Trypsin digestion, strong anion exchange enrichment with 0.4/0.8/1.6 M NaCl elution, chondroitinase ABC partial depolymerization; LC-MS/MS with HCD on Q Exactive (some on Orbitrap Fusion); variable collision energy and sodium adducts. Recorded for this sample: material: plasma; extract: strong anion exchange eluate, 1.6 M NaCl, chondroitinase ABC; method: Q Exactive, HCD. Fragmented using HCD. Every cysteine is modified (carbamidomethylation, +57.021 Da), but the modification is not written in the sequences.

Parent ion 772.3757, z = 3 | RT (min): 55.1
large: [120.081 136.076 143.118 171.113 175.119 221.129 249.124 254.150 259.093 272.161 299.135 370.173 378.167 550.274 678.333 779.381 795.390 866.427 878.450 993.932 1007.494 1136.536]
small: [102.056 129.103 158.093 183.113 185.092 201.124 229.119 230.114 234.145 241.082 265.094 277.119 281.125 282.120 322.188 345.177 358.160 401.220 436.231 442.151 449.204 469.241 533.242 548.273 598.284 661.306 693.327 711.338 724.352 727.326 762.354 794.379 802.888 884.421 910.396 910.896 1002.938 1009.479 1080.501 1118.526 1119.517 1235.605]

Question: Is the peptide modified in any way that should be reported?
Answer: Nope.

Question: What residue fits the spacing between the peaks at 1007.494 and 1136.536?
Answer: Here the gap is 129.042, a match for glutamate (E) with its residue mass of 129.043.

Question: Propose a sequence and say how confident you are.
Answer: AVTFEYPSNAVEEVTQNNFR, 99%

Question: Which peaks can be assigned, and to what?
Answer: 102.056 imm(E), 120.081 imm(F), 136.076 imm(Y), 143.118 a2+, 158.093 y1-NH3+, 171.113 b2+, 175.119 y1+, 183.113 VT-H2O internal, 185.092 PS internal, 201.124 VT internal, 221.129 TF-CO internal, 229.119 VE internal, 230.114 TQ internal, 241.082 EE-H2O internal, 249.124 TF internal, 254.150 b3-H2O+, 259.093 EE internal, 272.161 b3+, 277.119 FE internal, 281.125 PSN-H2O internal, 299.135 PSN internal, 322.188 y2+, 358.160 VEE internal, 370.173 PSNA internal, 378.167 TFE internal, 401.220 b4-H2O+, 436.231 y3+, 469.241 PSNAV internal, 548.273 b5+, 550.274 y4+, 598.284 PSNAVE internal, 661.306 y5-NH3+, 678.333 y5+, 693.327 b6-H2O+, 711.338 b6+, 762.354 y6-NH3+, 779.381 y6+, 794.379 y14-NH3++, 802.888 y14++, 878.450 y7+, 884.421 y15++, 1007.494 y8+, 1080.501 b10+, 1118.526 y9-H2O+, 1119.517 y9-NH3+, 1136.536 y9+, 1235.605 y10+

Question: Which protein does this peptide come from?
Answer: Inter-alpha-trypsin inhibitor heavy chain H4 (ITIH4, Q14624), residues 464 to 483.

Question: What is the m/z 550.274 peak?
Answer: m/z 550.274 = y4+; the last 4 residues (NNFR), charge 1+.

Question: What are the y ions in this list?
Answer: y1, y2, y3, y4, y5, y6, y7, y8, y9, y10, y14 and y15.